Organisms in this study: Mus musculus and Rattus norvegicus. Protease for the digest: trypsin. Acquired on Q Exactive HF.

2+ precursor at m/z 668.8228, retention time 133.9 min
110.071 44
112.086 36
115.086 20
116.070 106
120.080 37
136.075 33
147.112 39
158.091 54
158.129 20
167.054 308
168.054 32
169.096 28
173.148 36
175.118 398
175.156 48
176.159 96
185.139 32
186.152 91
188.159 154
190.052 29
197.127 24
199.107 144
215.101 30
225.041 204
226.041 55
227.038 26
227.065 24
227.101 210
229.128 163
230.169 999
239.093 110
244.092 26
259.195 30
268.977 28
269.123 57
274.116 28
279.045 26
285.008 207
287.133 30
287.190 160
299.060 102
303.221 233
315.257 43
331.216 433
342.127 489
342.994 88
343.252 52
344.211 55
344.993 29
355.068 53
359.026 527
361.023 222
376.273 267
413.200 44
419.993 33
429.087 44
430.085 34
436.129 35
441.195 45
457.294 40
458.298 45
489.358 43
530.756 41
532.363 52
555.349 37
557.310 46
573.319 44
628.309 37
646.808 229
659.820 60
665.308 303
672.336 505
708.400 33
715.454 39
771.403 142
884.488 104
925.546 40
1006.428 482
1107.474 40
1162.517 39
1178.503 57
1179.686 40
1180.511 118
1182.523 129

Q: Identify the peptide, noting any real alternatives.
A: (+229.16)-TPEDVIC(+45.99)ER [99%]

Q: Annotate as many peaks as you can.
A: imm. R-NH3 at 112.086; y1-NH3 at 158.091; y1 at 175.118; cleaved tag at 230.169; y2-NH3 at 287.133; a1 at 303.221; b1 at 331.216; PED internal at 342.127; y3-NH3 at 436.129; PEDV internal at 441.195; b3 at 557.310; prec-H2O++ at 659.820; y5 at 665.308; b4 at 672.336; b5 at 771.403; b6 at 884.488; y8 at 1006.428; b8 at 1162.517

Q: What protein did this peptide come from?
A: Ankyrin repeat and LEM domain-containing protein 2 (Ankle2, Q7TP65, Rattus norvegicus), residues 457 to 465 (not unique: other genes encoding it, 1).